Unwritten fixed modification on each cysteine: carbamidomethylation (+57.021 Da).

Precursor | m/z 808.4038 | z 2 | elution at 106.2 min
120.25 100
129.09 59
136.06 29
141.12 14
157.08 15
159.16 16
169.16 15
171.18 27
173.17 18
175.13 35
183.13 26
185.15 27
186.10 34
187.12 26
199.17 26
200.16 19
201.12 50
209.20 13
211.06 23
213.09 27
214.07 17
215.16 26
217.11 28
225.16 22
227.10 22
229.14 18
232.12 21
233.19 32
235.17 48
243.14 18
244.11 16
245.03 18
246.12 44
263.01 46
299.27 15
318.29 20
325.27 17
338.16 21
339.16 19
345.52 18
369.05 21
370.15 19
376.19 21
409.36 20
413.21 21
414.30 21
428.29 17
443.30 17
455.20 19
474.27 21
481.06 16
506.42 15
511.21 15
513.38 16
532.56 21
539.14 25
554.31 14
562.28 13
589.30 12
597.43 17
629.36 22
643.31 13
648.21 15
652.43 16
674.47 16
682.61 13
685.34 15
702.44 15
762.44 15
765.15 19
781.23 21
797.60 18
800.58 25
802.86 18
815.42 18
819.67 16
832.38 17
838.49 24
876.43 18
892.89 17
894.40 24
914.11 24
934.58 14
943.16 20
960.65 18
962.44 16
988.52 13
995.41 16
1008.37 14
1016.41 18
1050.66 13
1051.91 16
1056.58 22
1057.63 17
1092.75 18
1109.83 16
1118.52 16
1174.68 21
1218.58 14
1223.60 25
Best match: FDEFNKLTIDFLGG
How sure: 90%
PTMs: none
Elemental formula: C76H110N16O23
Calculated mass: 1614.7930 Da
Precursor mass error: +0.0 ppm
Intensity explained: 14%
Cleavages seen: 7 of 13
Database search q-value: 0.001
Neutral mass: 1614.793 Da
Residues whose order the peaks leave open: F1-D2, E3-F4, N5-K6, I9-D10, L12-G14
Matched peaks: 235.17 [a2]; 263.01 [b2]; 246.12 [y3]; 1223.60 [b10]; 539.14 [b4]; 894.40 [b7]; 781.23 [b6]; 245.03 [b2-H2O]; 876.43 [b7-H2O]; 995.41 [b8]; 511.21 [a4]

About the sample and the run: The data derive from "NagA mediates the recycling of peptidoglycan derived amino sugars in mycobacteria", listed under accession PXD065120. Sample species: Mycolicibacterium smegmatis. The sample: material: whole cells; medium: Middlebrook 7H9; time: mid-exponential phase (OD600 0.8); genotype: wild type. The enzyme used for digestion was trypsin. Spectra from Orbitrap Fusion. Fragments were measured at unit resolution, so match them within 0.5 m/z.